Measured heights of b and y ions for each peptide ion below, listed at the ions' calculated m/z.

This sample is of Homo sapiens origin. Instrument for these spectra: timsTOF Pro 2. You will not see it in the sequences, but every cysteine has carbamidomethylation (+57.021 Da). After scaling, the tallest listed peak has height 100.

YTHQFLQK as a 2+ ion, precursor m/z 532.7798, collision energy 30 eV
265.118	73	b2
275.171	52	y2
388.255	64	y3
402.177	61	b3
530.236	52	b4
535.324	73	y4
663.382	59	y5
677.304	65	b5
790.388	61	b6
800.441	100	y6
901.489	62	y7
918.447	65	b7

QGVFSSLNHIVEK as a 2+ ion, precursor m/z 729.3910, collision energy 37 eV
285.156	51	b3
375.224	100	y3
432.224	68	b4
488.308	87	y4
625.367	61	y5
739.410	33	y6
833.415	47	b8
852.494	45	y7
939.526	41	y8
970.474	45	b9
1026.558	57	y9
1083.558	71	b10
1173.626	27	y10
1182.627	37	b11
1272.695	24	y11

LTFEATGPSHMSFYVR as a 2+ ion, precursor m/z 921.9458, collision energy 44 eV
274.187	13	y2
362.207	64	b3
437.251	37	y3
491.250	30	b4
562.287	74	b5
584.319	20	y4
663.335	100	b6
671.351	64	y5
720.356	37	b7
802.392	74	y6
939.451	95	y7
1041.500	51	b10
1123.535	74	y9
1180.557	74	y10
1259.573	53	b12
1281.604	47	y11
1352.642	28	y12

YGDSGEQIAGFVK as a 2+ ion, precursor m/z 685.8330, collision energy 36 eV
221.092	45	b2
246.181	20	y2
336.119	61	b3
393.250	71	y3
423.151	31	b4
450.271	89	y4
480.173	29	b5
521.308	77	y5
609.215	40	b6
634.392	82	y6
737.274	41	b7
762.451	70	y7
850.358	44	b8
891.493	24	y8
921.395	33	b9
948.515	100	y9
978.416	16	b10
1035.547	30	y10
1125.485	28	b11
1150.574	63	y11
1207.595	62	y12
1224.553	28	b12

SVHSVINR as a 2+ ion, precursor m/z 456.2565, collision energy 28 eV
324.167	61	b3
402.246	100	y3
501.314	35	y4
588.346	77	y5
725.405	42	y6

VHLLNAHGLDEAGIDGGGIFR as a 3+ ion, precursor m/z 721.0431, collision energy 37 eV
237.135	70	b2
350.219	100	b3
421.735	51	b8²⁺
463.303	44	b4
478.277	42	b9²⁺
549.314	36	y5
600.312	40	b11²⁺
606.336	31	y6
635.831	34	b12²⁺
648.383	41	b6
664.341	31	b13²⁺
720.883	46	b14²⁺
721.363	64	y7
757.373	45	y15²⁺
778.397	46	b15²⁺
785.442	10	b7
834.447	23	y8
835.418	31	b17²⁺
842.463	38	b8
849.913	46	y17²⁺
891.468	90	y9
906.455	33	y18²⁺
962.505	38	y10
962.997	59	y19²⁺
994.005	57	b20²⁺
1091.548	20	y11
1206.575	14	y12
1270.654	34	b12
1319.659	39	y13
1327.675	44	b13
1376.680	42	y14

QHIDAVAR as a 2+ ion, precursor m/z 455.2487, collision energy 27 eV
246.156	52	y2
266.125	31	b2
416.262	100	y4
531.289	97	y5
565.273	72	b5
644.373	22	y6
664.341	65	b6
781.432	44	y7